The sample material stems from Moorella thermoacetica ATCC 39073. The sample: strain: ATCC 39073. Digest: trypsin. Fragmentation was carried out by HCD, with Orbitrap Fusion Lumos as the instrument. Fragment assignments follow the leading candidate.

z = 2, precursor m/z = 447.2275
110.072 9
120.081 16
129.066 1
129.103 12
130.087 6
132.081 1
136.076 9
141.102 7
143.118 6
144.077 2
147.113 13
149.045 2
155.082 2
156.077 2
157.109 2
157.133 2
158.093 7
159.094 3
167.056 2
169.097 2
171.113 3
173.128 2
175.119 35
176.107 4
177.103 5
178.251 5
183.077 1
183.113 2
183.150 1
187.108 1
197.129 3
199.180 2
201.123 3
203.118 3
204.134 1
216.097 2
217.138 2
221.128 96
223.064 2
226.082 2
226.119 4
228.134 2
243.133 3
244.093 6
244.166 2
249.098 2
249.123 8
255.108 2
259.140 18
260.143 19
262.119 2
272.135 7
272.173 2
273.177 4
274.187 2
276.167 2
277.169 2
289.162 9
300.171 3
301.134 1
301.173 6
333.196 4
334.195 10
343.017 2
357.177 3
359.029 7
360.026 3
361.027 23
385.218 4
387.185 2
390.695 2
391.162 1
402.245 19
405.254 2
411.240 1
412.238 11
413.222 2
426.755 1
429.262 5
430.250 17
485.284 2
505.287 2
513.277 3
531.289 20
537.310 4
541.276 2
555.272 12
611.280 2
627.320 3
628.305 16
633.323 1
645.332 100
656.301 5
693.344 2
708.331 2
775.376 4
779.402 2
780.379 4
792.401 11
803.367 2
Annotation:
175.119 → y1+
289.162 → y2+
402.245 → y3+
531.289 → y4+
645.332 → y5+
792.401 → y6+
249.123 → b2+
157.109 → y1-H2O+
158.093 → y1-NH3+
272.135 → y2-NH3+
385.218 → y3-NH3+
513.277 → y4-H2O+
627.320 → y5-H2O+
628.305 → y5-NH3+
775.376 → y6-NH3+
221.128 → a2+
216.097 → internal NE-CO
226.082 → internal NE-H2O
228.134 → internal IN
243.133 → internal EI
244.093 → internal NE
262.119 → internal FN
357.177 → internal NEI
391.162 → internal FNE
120.081 → immonium F
Proposed peptide: TFNEINR
Assignment confidence: 99%
Modified residues: none
Molecular formula: C38H60N12O13
Precursor error: +0.2 ppm
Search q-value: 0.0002
Neutral mass: 892.440 Da